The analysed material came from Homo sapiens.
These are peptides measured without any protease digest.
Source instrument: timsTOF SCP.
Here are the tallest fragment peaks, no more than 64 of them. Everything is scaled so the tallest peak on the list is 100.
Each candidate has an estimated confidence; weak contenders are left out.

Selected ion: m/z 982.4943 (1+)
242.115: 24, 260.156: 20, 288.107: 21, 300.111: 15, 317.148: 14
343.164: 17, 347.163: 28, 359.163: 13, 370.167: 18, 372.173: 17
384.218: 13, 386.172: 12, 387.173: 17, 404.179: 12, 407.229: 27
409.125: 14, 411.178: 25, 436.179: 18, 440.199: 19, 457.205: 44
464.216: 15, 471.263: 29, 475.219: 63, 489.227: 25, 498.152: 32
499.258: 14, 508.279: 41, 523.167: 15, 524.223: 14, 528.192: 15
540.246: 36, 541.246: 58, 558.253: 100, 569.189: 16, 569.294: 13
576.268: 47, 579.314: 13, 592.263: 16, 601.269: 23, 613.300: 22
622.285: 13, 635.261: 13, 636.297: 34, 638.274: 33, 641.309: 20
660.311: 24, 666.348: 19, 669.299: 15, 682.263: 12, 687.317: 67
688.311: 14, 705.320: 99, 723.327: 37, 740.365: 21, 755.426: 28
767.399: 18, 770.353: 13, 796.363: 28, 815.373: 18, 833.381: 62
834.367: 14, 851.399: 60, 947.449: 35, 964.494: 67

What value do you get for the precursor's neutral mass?
In daltons, 981.487, from (m/z − 1.00728) × 1.

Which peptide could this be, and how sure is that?
SQTSATFQL
Probability correct: 99%

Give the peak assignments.
558.253  b6-H2O
705.320  b7-H2O
964.494  precursor-H2O
475.219  b5
833.381  b8-H2O
851.399  b8
576.268  b6
457.205  b5-H2O
508.279  y4
723.327  b7
407.229  y3
260.156  y2
666.348  y6
767.399  y7
834.367  b8-NH3
317.148  b3
579.314  y5
386.172  b4-H2O
404.179  b4